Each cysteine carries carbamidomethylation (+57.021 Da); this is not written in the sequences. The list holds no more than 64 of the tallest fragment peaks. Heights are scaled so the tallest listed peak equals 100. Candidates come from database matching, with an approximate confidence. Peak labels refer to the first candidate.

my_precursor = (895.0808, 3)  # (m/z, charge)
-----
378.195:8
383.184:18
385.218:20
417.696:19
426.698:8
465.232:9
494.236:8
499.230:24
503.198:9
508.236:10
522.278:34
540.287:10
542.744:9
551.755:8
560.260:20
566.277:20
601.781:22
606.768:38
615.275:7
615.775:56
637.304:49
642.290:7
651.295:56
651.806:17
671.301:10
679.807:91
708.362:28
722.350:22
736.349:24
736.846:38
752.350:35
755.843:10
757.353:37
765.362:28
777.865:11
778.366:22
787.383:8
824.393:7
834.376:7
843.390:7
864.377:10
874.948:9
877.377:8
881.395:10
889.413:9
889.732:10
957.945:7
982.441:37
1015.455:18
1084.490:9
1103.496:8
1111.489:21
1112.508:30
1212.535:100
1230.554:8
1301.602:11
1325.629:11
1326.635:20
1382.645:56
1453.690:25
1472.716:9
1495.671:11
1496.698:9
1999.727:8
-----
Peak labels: y4+ (378.195) | b6++ (383.184) | b3+ (385.218) | b7-H2O++ (417.696) | b7++ (426.698) | y5+ (465.232) | b8-H2O++ (499.230) | b8++ (508.236) | b4+ (522.278) | b9-H2O++ (542.744) | b9++ (551.755) | y6+ (566.277) | y11++ (606.768) | b10++ (615.775) | b5+ (637.304) | b11-H2O++ (642.290) | b11++ (651.295) | b12-NH3++ (671.301) | b12++ (679.807) | b13++ (736.349) | b13++ 13C (736.846) | y7+ (752.350) | b6+ (765.362) | b14-H2O++ (777.865) | b14-NH3++ (778.366) | b7-H2O+ (834.376) | y8-NH3+ (864.377) | y8+ (881.395) | precursor-NH3+++ (889.413) | y9+ (982.441) | b8+ (1015.455) | b9-H2O+ (1084.490) | y10+ (1111.489) | y11+ (1212.535) | b10+ (1230.554) | b11+ (1301.602) | y12+ (1325.629) | y13+ (1382.645) | y14+ (1453.690)
ID: RVEHN[+0.9840]QSYSQAGITETEWTSGSSK (highly likely)
Modified residues: deamidation on N5
Calculated monoisotopic mass: 2682.2158 Da
Precursor error: +1.8 ppm
Share of listed intensity explained: 74%
From protein: Lamina-associated polypeptide 2, isoforms beta/gamma (TMPO, P42167)
Location: 216-239
Organism: Homo sapiens
Order taken from the database: R1-E3, G21-K24

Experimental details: Organism(s): Homo sapiens. The protease here was trypsin. Peptide fragmentation: HCD.